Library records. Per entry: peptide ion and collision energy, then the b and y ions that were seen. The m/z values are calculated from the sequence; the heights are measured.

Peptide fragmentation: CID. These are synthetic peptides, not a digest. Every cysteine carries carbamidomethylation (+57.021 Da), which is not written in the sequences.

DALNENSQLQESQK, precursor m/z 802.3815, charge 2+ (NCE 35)
```text
275.171, 10 y2
300.155, 12 b3
362.203, 74 y3
414.198, 17 b4
474.243, 6 y8²⁺
491.246, 99 y4
531.265, 1 y9²⁺
543.241, 43 b5
595.786, 2 y10²⁺
619.305, 100 y5
652.807, 61 y11²⁺
657.284, 17 b6
709.350, 65 y12²⁺
732.389, 96 y6
744.316, 17 b7
744.868, 12 y13²⁺
860.447, 32 y7
872.374, 24 b8
947.479, 70 y8
985.458, 53 b9
1061.522, 95 y9
1113.517, 50 b10
1190.565, 38 y10
1242.560, 65 b11
1304.608, 36 y11
1329.592, 13 b12
1457.650, 15 b13
```

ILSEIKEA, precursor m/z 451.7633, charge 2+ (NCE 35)
```text
219.098, 3 y2
227.175, 32 b2
314.207, 3 b3
338.679, 1 y6²⁺
347.193, 4 y3
395.221, 1 y7²⁺
407.239, 5 b7²⁺
443.250, 34 b4
460.277, 6 y4
556.334, 4 b5
589.319, 4 y5
676.351, 100 y6
684.429, 5 b6
789.435, 4 y7
813.472, 3 b7
```

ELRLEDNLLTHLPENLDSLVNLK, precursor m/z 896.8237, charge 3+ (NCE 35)
```text
374.240, 2 y3
473.308, 2 y4
492.261, 1 b8²⁺
586.392, 1 y5
599.327, 2 b10²⁺
621.340, 3 y11²⁺
641.362, 2 b5
667.857, 39 b11²⁺
673.424, 8 y6
677.882, 3 y12²⁺
724.399, 60 b12²⁺
746.412, 6 y13²⁺
756.389, 13 b6
788.451, 5 y7
796.936, 4 y14²⁺
837.446, 4 b14²⁺
870.432, 2 b7
951.010, 3 b16²⁺
967.041, 14 y17²⁺
983.516, 5 b8
1008.523, 10 b17²⁺
1015.578, 5 y9
1024.555, 2 y18²⁺
1052.039, 2 b18²⁺
1096.600, 13 b9
1108.582, 5 b19²⁺
1144.621, 2 y10
1145.618, 2 y20²⁺
1158.116, 9 b20²⁺
1197.647, 17 b10
1215.137, 8 b21²⁺
1223.669, 5 y21²⁺
1241.674, 100 y11
1271.679, 4 b22²⁺
1334.706, 3 b11
1354.758, 8 y12
1447.790, 4 b12
1491.817, 1 y13
```

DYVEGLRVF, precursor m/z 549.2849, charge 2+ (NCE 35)
```text
166.086, 19 y1
265.155, 22 y2
279.098, 57 b2
378.166, 44 b3
410.240, 23 y7²⁺
417.211, 13 b7²⁺
421.256, 59 y3
466.745, 37 b8²⁺
491.771, 3 y8²⁺
507.209, 43 b4
534.340, 17 y4
564.230, 6 b5
591.361, 92 y5
677.314, 44 b6
720.404, 100 y6
819.472, 50 y7
833.415, 46 b7
932.484, 60 b8
```

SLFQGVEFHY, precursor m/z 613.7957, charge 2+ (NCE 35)
```text
201.123, 6 b2
319.140, 4 y2
348.192, 11 b3
440.203, 2 y7²⁺
466.208, 10 y3
476.250, 10 b4
513.738, 100 y8²⁺
523.259, 8 b9²⁺
533.272, 4 b5
570.280, 4 y9²⁺
595.251, 57 y4
632.340, 10 b6
694.320, 8 y5
751.341, 50 y6
761.383, 5 b7
879.400, 18 y7
908.451, 2 b8
1026.468, 24 y8
1045.510, 1 b9
```

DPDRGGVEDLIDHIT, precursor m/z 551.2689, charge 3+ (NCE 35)
```text
233.150, 1 y2
299.633, 3 b6²⁺
349.167, 7 b7²⁺
356.205, 4 y6²⁺
370.208, 2 y3
413.688, 27 b8²⁺
471.202, 28 b9²⁺
478.240, 5 y8²⁺
484.215, 2 b4
485.235, 31 y4
527.744, 53 b10²⁺
541.237, 4 b5
584.286, 17 b11²⁺
584.796, 11 y11²⁺
598.320, 49 y5
641.799, 2 b12²⁺
697.326, 9 b7
710.329, 29 b13²⁺
711.404, 14 y6
720.360, 4 y13²⁺
766.871, 100 b14²⁺
768.886, 3 y14²⁺
826.430, 17 y7
941.396, 9 b9
955.473, 3 y8
1054.542, 5 y9
```

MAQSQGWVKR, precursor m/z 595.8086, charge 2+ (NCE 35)
```text
175.119, 13 y1
203.085, 6 b2
303.214, 17 y2
331.143, 17 b3
402.282, 28 y3
418.175, 9 b4
430.741, 8 y7²⁺
494.770, 55 y8²⁺
530.288, 77 y9²⁺
546.234, 9 b5
588.362, 17 y4
603.255, 2 b6
645.383, 87 y5
773.442, 41 y6
789.335, 7 b7
860.474, 100 y7
888.403, 9 b8
988.532, 24 y8
1016.498, 3 b9
1059.569, 8 y9
```

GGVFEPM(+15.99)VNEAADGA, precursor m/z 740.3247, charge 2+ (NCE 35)
```text
262.103, 3 y3
333.140, 5 y4
361.187, 8 b4
404.178, 3 y5
490.230, 48 b5
533.220, 5 y6
587.282, 2 b6
647.263, 30 y7
833.386, 22 b8
893.367, 2 y9
947.429, 8 b9
990.420, 100 y10
1076.472, 6 b10
1119.462, 20 y11
1147.509, 11 b11
1218.546, 12 b12
1266.531, 4 y12
1333.573, 5 b13
```

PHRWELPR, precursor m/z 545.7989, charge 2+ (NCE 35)
```text
175.119, 19 y1
235.119, 26 b2
257.653, 1 y4²⁺
272.172, 27 y2
289.153, 1 b4²⁺
353.675, 4 b5²⁺
385.256, 91 y3
391.220, 17 b3
410.217, 6 b6²⁺
428.743, 33 y6²⁺
458.743, 11 b7²⁺
497.272, 27 y7²⁺
514.298, 25 y4
577.299, 5 b4
700.378, 61 y5
706.342, 100 b5
819.426, 52 b6
856.479, 13 y6
916.479, 18 b7
```

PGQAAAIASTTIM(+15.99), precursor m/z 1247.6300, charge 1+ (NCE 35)
```text
380.185, 3 y3
425.214, 9 b5
481.233, 3 y4
496.251, 38 b6
568.265, 3 y5
609.336, 84 b7
639.302, 9 y6
680.373, 100 b8
752.386, 16 y7
767.405, 44 b9
823.423, 19 y8
868.452, 41 b10
894.460, 6 y9
965.497, 3 y10
969.500, 47 b11
1082.584, 56 b12
```

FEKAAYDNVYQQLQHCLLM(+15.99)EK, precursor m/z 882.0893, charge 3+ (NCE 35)
```text
277.118, 2 b2
355.679, 1 b6²⁺
405.213, 3 b3
423.191, 3 y3
470.214, 2 b8²⁺
473.728, 4 y7²⁺
476.250, 11 b4
519.748, 2 b9²⁺
536.275, 3 y4
537.757, 1 y8²⁺
547.287, 6 b5
594.299, 2 y9²⁺
601.280, 3 b10²⁺
649.359, 8 y5
658.328, 5 y10²⁺
665.309, 3 b11²⁺
710.351, 7 b6
722.358, 5 y11²⁺
729.338, 4 b12²⁺
785.880, 3 b13²⁺
803.889, 10 y12²⁺
809.390, 14 y6
825.378, 17 b7
849.910, 100 b14²⁺
853.424, 36 y13²⁺
910.445, 20 y14²⁺
918.439, 3 b15²⁺
939.421, 2 b8
946.448, 11 y7
967.959, 17 y15²⁺
998.455, 4 b16²⁺
1038.489, 5 b9
1049.490, 45 y16²⁺
1054.997, 6 b17²⁺
1074.507, 5 y8
1085.009, 69 y17²⁺
1111.539, 13 b18²⁺
1120.527, 90 y18²⁺
1184.575, 29 y19²⁺
1187.591, 5 y9
1201.552, 7 b10
1249.096, 6 y20²⁺
1249.578, 8 b20²⁺
1315.650, 3 y10
1443.708, 2 y11
1606.772, 1 y12
```

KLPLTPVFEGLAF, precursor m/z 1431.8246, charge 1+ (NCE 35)
```text
536.271, 3 y5
553.371, 3 b5
683.340, 3 y6
749.492, 8 b7
879.461, 33 y8
896.560, 10 b8
980.509, 9 y9
1025.603, 53 b9
1082.625, 10 b10
1093.593, 1 y10
1190.646, 49 y11
1195.708, 67 b11
1266.746, 100 b12
1303.730, 8 y12
```